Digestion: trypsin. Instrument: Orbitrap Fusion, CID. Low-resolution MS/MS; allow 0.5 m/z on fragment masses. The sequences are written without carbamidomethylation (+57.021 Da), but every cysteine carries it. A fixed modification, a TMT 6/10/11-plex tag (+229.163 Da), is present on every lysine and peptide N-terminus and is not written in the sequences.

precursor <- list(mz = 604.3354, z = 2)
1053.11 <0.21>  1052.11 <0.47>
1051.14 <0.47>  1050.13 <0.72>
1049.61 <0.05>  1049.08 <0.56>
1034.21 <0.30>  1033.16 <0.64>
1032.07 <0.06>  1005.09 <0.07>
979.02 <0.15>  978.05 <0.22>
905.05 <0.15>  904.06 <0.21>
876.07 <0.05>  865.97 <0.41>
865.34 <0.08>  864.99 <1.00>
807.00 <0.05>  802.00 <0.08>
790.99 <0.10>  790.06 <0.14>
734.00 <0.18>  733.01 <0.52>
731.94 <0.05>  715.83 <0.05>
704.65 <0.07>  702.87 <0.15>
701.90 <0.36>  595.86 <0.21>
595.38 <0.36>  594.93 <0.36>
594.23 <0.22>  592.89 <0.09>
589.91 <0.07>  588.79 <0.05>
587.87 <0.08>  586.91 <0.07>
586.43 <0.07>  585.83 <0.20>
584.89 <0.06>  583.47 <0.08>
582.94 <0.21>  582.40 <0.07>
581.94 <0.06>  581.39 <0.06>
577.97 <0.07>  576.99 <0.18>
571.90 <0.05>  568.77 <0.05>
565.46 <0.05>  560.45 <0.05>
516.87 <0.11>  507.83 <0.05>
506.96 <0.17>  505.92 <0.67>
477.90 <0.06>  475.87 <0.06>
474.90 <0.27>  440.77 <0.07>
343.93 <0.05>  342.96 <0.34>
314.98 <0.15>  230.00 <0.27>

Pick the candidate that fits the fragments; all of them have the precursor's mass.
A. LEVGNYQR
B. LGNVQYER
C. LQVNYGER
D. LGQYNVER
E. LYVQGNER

E - LYVQGNER.

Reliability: fairly high
Assigned peaks: 474.90 = y4, 701.90 = y6, 864.99 = y7, 342.96 = b1, 505.92 = b2, 733.01 = b4, 790.06 = b5, 904.06 = b6, 1033.16 = b7, 584.89 = y5-H2O, 585.83 = y5-NH3, 314.98 = a1, 477.90 = a2, 576.99 = a3, 876.07 = a6, 595.38 = p-H2O 2+, 475.87 = y4 isotope, 506.96 = b2 isotope, 702.87 = y6 isotope, 734.00 = b4 isotope, 905.05 = b6 isotope, 1034.21 = b7 isotope